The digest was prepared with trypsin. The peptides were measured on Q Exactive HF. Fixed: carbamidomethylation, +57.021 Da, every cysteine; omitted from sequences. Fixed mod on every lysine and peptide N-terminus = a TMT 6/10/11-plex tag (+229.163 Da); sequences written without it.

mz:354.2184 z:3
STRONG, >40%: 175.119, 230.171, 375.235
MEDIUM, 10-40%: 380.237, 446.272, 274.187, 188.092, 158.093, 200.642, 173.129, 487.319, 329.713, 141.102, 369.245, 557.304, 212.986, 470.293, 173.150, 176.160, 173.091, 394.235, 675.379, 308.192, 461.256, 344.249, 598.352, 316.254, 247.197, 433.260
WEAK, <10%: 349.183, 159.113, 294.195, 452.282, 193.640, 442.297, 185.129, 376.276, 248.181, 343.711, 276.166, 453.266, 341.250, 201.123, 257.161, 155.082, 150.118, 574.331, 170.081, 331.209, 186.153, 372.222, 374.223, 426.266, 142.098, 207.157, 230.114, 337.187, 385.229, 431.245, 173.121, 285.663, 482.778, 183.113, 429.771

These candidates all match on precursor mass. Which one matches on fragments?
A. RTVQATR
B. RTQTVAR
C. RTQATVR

Final answer: C, RTQATVR. Matched ions (b and y): 6 for A, 7 for B and 11 for C.

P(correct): 99%
Fragment ions: 158.093 -> y_1-NH3, 175.119 -> y_1, 193.640 -> b_1^2+, 230.171 -> cleaved tag, 257.161 -> y_2-NH3, 274.187 -> y_2, 308.192 -> b_3^2+, 343.711 -> b_4^2+, 375.235 -> y_3, 385.229 -> b_5-H2O^2+, 394.235 -> b_5^2+, 446.272 -> y_4, 470.293 -> b_2-NH3, 487.319 -> b_2, 557.304 -> y_5-NH3, 574.331 -> y_5, 598.352 -> b_3-NH3, 675.379 -> y_6